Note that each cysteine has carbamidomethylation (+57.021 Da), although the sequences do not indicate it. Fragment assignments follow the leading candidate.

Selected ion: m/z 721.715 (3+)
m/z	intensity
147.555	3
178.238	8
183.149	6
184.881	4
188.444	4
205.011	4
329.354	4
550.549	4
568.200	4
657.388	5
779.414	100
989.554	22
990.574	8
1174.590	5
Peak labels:
m/z 779.414: y8
m/z 989.554: y10
m/z 1174.590: b12
Rank 1: SPRPPPPAGSETPIPPANPAGR [toss-up, 60%]
Neutral mass: 2162.123 Da

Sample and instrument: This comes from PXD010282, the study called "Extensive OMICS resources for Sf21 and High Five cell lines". The study's record names Spodoptera frugiperda and Trichoplusia ni. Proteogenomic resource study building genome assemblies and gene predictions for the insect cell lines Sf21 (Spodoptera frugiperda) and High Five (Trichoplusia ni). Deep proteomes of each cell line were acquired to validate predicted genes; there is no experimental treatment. Sample details: strain: High Five; material: cells; extract: tryptic peptides, high pH reversed-phase prefractionated; method: MaxQuant Andromeda peak list, HCD FTMS. Cleaved with trypsin. Fragment peaks have been charge-reduced to 1+ wherever their charge could be determined.